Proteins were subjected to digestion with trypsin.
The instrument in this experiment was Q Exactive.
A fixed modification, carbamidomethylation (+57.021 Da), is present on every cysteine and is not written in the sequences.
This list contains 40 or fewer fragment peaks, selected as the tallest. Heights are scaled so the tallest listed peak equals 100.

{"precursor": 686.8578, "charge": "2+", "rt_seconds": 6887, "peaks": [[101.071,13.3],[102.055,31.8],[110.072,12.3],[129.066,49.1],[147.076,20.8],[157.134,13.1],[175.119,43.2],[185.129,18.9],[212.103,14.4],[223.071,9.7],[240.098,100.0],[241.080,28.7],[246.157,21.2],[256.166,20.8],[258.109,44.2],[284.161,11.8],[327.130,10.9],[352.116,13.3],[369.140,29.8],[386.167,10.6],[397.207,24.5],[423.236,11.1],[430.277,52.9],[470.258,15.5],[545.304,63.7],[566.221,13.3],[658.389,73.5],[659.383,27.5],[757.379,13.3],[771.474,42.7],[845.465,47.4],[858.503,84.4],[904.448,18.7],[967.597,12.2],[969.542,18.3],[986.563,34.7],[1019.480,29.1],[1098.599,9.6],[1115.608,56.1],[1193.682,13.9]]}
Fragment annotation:
240.098  b2-H2O
858.503  y8
658.389  y6
545.304  y5
1115.608  y10
430.277  y4
258.109  b2
175.119  y1
771.474  y7
986.563  y9
102.055  a1
369.140  b3-H2O
241.080  b2-NH3
246.157  y2
256.166  internal AIA
185.129  internal AI
969.542  y9-NH3
101.071  Q immonium
157.134  internal AI-CO
386.167  internal QEQ
Peptide call: EQEQSLIDAIAR (confidence 0.99)
Modified residues: none; Calculated mass: 1371.6994 Da; Mass error: +1.2 ppm; Matched intensity: 68%; Bonds covered: 9 of 11; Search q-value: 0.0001